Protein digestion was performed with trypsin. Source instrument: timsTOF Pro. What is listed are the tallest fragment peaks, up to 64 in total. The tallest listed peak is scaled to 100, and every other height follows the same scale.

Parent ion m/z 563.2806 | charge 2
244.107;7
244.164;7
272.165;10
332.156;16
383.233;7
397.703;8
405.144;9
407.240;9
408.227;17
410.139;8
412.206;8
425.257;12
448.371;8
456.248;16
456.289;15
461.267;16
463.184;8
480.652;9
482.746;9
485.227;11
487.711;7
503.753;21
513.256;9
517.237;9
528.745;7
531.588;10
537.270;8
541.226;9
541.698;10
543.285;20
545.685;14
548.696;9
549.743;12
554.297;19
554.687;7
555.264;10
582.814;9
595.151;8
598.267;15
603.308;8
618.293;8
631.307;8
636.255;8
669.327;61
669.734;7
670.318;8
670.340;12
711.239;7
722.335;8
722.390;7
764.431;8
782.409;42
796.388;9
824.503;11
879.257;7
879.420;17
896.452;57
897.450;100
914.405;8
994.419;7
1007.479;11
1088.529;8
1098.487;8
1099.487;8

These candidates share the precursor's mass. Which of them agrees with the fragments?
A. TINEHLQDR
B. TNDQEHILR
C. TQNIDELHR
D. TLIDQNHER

C, i.e. TQNIDELHR.

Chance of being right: 0.99
Fragment assignments: 425.257 y3, 554.297 y4, 669.327 y5, 782.409 y6, 896.452 y7, 408.227 y3-NH3, 537.270 y4-NH3, 879.420 y7-NH3, 1007.479 y8-NH3, 503.753 y8-H2O 2+